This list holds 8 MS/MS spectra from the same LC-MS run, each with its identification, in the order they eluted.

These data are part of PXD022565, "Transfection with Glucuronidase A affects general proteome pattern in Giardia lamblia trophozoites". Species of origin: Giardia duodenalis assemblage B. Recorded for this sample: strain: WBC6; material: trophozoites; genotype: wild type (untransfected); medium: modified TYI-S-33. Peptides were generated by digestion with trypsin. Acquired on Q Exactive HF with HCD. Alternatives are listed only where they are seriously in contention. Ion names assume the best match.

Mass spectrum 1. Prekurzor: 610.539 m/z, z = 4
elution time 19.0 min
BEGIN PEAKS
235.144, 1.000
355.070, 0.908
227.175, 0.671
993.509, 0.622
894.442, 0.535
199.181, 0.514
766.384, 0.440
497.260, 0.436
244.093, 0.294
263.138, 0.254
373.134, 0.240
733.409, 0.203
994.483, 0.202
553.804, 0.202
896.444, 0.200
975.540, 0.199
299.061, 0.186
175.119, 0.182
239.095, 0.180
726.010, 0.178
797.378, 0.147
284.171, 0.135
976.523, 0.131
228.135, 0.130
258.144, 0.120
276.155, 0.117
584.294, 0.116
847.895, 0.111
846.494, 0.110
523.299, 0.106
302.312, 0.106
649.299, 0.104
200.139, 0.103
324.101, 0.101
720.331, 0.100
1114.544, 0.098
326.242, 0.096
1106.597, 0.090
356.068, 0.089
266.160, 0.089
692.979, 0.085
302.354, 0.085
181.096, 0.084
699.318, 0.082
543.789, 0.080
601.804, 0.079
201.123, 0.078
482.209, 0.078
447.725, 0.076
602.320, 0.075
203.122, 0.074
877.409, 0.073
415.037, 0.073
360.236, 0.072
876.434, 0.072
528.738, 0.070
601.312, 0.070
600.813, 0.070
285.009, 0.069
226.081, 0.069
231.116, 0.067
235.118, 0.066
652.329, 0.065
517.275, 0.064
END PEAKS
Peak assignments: 284.171 [y2 +HK]; 584.294 [y4 +HY]; 699.318 [y5 +D]; 847.895 [y15²⁺]; 649.299 [y17³⁺ +NH]; 692.979 [y18³⁺ +M]; 263.138 [b2 +YV]; 266.160 [y2-H2O]; 797.378 [b7-H2O]; 235.144 [a2]
Putative peptide: YVVMNHAEGDHASSLKDHYHK at M+1
Assignment confidence: fairly high, 90%
Molecular formula: C106H156N32O33S; Theoretical neutral mass: 2437.1233 Da

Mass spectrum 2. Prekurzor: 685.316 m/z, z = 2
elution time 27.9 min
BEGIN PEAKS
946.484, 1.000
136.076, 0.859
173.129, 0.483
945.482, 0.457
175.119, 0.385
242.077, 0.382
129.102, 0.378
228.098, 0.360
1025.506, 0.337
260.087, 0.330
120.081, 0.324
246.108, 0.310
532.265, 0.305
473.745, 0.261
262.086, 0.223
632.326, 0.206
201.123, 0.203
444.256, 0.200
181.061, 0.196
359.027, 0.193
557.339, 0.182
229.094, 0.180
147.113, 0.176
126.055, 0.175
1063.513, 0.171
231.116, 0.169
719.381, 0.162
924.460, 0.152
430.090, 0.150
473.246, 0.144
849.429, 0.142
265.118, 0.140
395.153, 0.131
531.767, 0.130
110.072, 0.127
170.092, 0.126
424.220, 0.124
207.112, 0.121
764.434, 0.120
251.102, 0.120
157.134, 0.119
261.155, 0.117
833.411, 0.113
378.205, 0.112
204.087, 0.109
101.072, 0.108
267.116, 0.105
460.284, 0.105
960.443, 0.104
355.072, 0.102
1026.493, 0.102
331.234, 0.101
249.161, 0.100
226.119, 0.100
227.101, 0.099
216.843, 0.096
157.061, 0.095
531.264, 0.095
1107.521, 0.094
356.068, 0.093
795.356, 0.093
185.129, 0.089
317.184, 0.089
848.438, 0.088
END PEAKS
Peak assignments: 175.119 [y1 +R]; 460.284 [y4 +SVV]; 719.381 [y6 +C(+57.02)V]; 848.438 [y7 +E]; 945.482 [y8 +P]; 473.246 [y8²⁺]; 260.087 [b3 +GSD]; 242.077 [b3-H2O]; 136.076 [Y immonium]; 473.745 [y8²⁺+i]; 946.484 [y8+i]
Putative peptide: GSDYPEC(+57.02)VSVVR at M+2
Assignment confidence: high, 99%
Molecular formula: C57H90N16O21S; Theoretical neutral mass: 1366.6187 Da

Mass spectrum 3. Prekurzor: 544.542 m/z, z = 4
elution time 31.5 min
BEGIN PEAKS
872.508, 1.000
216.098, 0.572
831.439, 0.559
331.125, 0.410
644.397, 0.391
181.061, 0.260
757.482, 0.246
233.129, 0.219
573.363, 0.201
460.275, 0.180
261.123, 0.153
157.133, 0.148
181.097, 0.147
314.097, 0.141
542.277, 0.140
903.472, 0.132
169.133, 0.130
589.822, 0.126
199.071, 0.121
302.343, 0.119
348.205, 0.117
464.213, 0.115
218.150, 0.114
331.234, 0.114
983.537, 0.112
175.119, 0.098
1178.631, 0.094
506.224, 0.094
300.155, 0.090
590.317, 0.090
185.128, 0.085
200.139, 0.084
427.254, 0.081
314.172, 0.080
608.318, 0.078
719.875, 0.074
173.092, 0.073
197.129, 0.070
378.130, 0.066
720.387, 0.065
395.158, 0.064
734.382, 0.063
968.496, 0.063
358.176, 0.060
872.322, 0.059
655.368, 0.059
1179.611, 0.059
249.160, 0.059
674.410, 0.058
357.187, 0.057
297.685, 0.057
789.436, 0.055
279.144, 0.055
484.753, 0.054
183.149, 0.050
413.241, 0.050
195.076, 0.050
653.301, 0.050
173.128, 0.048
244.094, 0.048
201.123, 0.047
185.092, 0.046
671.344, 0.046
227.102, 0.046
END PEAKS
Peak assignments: 734.382 [y6]; 831.439 [y7 +P]; 968.496 [y8 +H]; 484.753 [y8²⁺]; 1178.631 [y10 +PI]; 589.822 [y10²⁺]; 671.344 [y11²⁺ +Y]; 719.875 [y12²⁺ +P]; 195.076 [b2-NH3]; 395.158 [b4-NH3]
Putative peptide: NPEAKPVPYPIHPSNC(+57.02)IIK at M+1
Assignment confidence: fairly high, 90%
Molecular formula: C99H156N26O27S; Theoretical neutral mass: 2173.1354 Da; Taxon: Giardia duodenalis

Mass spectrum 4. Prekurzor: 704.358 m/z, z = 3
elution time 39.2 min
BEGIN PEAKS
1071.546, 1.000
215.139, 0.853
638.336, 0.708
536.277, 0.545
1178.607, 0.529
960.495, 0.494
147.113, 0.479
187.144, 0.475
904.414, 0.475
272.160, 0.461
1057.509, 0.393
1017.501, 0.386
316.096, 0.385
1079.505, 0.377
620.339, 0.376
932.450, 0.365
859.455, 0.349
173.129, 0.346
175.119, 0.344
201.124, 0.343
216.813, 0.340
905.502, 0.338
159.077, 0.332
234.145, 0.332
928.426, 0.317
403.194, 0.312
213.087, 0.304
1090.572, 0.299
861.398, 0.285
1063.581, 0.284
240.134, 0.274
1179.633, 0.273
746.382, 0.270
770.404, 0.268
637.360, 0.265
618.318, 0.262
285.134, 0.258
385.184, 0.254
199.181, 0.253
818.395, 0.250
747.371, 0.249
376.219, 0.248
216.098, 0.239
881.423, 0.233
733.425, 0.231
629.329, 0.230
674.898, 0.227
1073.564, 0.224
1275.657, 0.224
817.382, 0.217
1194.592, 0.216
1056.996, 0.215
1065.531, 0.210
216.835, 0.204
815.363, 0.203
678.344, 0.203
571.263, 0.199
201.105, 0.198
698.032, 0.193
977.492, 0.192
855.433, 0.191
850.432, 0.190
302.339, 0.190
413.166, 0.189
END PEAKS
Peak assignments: 175.119 [y1 +R]; 817.382 [y7]; 904.414 [y8 +S]; 1017.501 [y9 +I]; 770.404 [y15²⁺]; 285.134 [b2 +HF]; 571.263 [b5 +ASQ]; 881.423 [b9]; 977.492 [b10-NH3]; 698.032 [p-H2O³⁺]
Putative peptide: HFASQPGVGLVISGHMMVSR at M+1
Assignment confidence: fairly high, 90%
Molecular formula: C92H148N28O25S2; Theoretical neutral mass: 2109.0612 Da

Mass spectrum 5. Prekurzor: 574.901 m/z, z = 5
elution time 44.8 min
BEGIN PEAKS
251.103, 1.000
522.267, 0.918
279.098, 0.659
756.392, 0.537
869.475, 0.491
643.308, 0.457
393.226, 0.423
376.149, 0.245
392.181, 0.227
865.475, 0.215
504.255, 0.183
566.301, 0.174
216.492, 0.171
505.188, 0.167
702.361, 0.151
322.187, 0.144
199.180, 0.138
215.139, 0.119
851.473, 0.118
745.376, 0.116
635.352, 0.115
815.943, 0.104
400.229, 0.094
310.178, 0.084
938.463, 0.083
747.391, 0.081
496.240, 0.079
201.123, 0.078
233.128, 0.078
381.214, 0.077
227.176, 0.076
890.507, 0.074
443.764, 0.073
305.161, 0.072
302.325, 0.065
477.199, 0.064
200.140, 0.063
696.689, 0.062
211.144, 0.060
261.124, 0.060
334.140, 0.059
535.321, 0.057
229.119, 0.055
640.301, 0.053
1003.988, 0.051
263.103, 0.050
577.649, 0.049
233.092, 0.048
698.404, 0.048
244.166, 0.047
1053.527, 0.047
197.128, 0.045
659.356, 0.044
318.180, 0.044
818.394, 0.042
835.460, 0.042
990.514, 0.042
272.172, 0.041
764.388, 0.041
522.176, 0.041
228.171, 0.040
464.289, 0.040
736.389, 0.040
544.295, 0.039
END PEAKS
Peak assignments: 322.187 [y2 +FR]; 393.226 [y3 +A]; 522.267 [y4 +E]; 635.352 [y5 +I]; 318.180 [y5²⁺]; 764.388 [y6 +E]; 228.171 [b2 +KV]; 698.404 [b6]; 990.514 [b8 +YE]; 815.943 [b13²⁺]; 544.295 [b13³⁺]; 865.475 [b14²⁺ +V]; 702.361 [b17³⁺ +PYD]; 745.376 [b18³⁺ +E]; 305.161 [y2-NH3]; 504.255 [y4-H2O]; 211.144 [b2-NH3]; 376.149 [internal PYD]; 392.181 [internal IDY]
Putative peptide: KVELIDYEHLRPHVPYDEIEAFR at M+2
Assignment confidence: fairly high, 90%
Molecular formula: C132H198N34O38; Theoretical neutral mass: 2867.4606 Da

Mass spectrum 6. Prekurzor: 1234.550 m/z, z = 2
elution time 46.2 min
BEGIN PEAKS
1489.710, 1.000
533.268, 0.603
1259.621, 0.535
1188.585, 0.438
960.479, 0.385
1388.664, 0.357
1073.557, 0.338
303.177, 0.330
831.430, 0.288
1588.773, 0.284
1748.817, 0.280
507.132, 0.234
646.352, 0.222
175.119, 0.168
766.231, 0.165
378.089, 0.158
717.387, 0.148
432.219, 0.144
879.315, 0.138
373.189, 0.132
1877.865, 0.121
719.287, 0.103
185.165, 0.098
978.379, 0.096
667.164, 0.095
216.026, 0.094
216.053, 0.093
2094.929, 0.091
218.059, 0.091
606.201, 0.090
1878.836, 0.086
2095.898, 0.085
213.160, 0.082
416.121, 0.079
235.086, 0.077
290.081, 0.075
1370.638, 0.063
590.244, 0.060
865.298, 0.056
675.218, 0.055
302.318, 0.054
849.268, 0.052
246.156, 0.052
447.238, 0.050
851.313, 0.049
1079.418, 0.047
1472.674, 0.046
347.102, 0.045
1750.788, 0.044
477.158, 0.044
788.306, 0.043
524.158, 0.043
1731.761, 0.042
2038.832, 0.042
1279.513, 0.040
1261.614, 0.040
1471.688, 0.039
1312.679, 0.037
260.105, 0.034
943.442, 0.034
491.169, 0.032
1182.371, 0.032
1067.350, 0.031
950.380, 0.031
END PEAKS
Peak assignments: 175.119 [y1 +R]; 246.156 [y2 +A]; 303.177 [y3 +G]; 432.219 [y4 +E]; 533.268 [y5 +T]; 646.352 [y6 +I]; 717.387 [y7 +A]; 831.430 [y8 +N]; 960.479 [y9 +E]; 1073.557 [y10 +I]; 1188.585 [y11 +D]; 1259.621 [y12 +A]; 1388.664 [y13 +E]; 1489.710 [y14 +T]; 1588.773 [y15 +V]; 1748.817 [y16 +C(+57.02)]; 1877.865 [y17 +E]; 2094.929 [y19 +GC(+57.02)]; 213.160 [b2 +IV]; 373.189 [b3 +C(+57.02)]; 590.244 [b5 +GC(+57.02)]; 719.287 [b6 +E]; 879.315 [b7 +C(+57.02)]; 978.379 [b8 +V]; 1279.513 [b11 +TEA]; 943.442 [y9-NH3]; 1370.638 [y13-H2O]; 1471.688 [y14-H2O]; 1472.674 [y14-NH3]; 185.165 [a2]; 218.059 [internal C(+57.02)G]; 260.105 [internal VC(+57.02)]; 290.081 [internal C(+57.02)E]; 347.102 [internal GC(+57.02)E]; 378.089 [internal C(+57.02)GC(+57.02)]; 477.158 [internal VC(+57.02)GC(+57.02)]; 507.132 [internal C(+57.02)GC(+57.02)E]
Putative peptide: IVC(+57.02)GC(+57.02)EC(+57.02)VTEADIENAITEGAR at M+1
Assignment confidence: high, 99%
Molecular formula: C98H163N29O39S3; Theoretical neutral mass: 2466.0825 Da; Taxon: Giardia duodenalis

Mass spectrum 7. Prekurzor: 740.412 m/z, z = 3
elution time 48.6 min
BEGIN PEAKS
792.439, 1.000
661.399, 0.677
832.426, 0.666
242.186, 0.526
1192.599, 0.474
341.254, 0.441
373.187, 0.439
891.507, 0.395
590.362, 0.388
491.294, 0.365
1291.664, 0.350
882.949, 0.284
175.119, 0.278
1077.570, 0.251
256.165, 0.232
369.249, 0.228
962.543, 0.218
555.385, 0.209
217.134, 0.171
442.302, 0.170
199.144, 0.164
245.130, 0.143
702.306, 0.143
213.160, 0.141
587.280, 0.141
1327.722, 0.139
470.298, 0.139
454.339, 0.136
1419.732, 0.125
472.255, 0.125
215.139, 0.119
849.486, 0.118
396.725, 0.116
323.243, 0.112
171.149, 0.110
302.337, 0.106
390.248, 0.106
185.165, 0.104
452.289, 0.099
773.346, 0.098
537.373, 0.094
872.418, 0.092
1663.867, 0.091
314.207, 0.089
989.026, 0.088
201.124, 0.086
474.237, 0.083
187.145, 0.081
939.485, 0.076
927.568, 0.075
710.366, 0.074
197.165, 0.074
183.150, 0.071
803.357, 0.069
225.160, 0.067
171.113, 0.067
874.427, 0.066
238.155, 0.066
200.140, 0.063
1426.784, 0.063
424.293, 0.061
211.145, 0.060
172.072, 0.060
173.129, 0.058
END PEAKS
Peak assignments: 175.119 [y1 +R]; 390.248 [y3 +SK]; 491.294 [y4 +T]; 590.362 [y5 +V]; 661.399 [y6 +A]; 792.439 [y7 +M]; 396.725 [y7²⁺]; 891.507 [y8 +V]; 962.543 [y9 +A]; 1077.570 [y10 +D]; 1192.599 [y11 +D]; 1291.664 [y12 +V]; 1419.732 [y13 +Q]; 710.366 [y13²⁺]; 832.426 [y15²⁺ +PF]; 882.949 [y16²⁺ +T]; 939.485 [y17²⁺ +L]; 989.026 [y18²⁺ +V]; 242.186 [b2 +LK]; 341.254 [b3 +V]; 454.339 [b4 +L]; 555.385 [b5 +T]; 927.568 [b8 +PFQ]; 1327.722 [b12]; 1426.784 [b13 +V]; 225.160 [b2-NH3]; 323.243 [b3-H2O]; 537.373 [b5-H2O]; 171.113 [internal AV]; 173.129 [internal VT-CO]; 185.165 [internal VL-CO]; 187.145 [internal LT-CO]; 201.124 [internal VT]; 213.160 [internal VL]; 215.139 [internal LT]; 217.134 [internal PF-CO]; 245.130 [internal PF]; 314.207 [internal VLT]; 373.187 [internal PFQ]; 442.302 [internal KVLT]; 472.255 [internal PFQV]; 474.237 [internal TPFQ]; 587.280 [internal PFQVD]; 702.306 [internal PFQVDD]
Putative peptide: LKVLTPFQVDDAVMAVTSKR at M+1
Assignment confidence: high, 99%
Molecular formula: C99H168N26O29S; Theoretical neutral mass: 2217.2191 Da

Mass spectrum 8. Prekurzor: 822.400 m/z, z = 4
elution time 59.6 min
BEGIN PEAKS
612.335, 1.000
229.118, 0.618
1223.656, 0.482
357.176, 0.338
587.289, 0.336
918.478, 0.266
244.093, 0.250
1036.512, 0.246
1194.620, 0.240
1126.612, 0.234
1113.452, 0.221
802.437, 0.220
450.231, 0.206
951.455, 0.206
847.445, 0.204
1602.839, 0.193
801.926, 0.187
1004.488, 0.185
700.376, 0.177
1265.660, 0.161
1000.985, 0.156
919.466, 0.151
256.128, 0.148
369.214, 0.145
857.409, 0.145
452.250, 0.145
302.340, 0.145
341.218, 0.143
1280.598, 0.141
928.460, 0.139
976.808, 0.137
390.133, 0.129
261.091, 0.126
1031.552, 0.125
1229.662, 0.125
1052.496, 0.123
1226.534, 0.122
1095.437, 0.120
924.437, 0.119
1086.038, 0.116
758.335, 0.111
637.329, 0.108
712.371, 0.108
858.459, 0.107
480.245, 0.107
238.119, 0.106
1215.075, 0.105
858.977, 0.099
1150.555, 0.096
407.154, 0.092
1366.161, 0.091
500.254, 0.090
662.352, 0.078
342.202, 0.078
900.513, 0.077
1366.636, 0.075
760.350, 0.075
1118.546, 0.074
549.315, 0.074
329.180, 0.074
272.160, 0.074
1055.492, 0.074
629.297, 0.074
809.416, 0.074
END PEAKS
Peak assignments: 450.231 [y4]; 587.289 [y5 +H]; 700.376 [y6 +L]; 847.445 [y7 +F]; 918.478 [y8 +A]; 1031.552 [y9 +L]; 1194.620 [y10 +Y]; 1265.660 [y11 +A]; 951.455 [y16²⁺]; 1000.985 [y17²⁺ +V]; 1036.512 [y18²⁺ +A]; 1086.038 [y19²⁺ +V]; 1150.555 [y20²⁺ +E]; 1215.075 [y21²⁺ +E]; 1280.598 [y22²⁺ +M]; 976.808 [y26³⁺]; 229.118 [b2 +ID]; 357.176 [b3 +Q]; 1366.636 [b13-NH3]; 329.180 [a3]; 238.119 [internal PTG-H2O]; 256.128 [internal PTG]; 272.160 [internal TGI]; 369.214 [internal PTGI]; 390.133 [internal MEE]; 500.254 [internal PTGIM]; 629.297 [internal PTGIME]
Putative peptide: IDQPTGIMEEVAVDDYDKAYLAFLHSSTR at M+2
Assignment confidence: high, 98%
Molecular formula: C145H222N36O49S; Theoretical neutral mass: 3283.5707 Da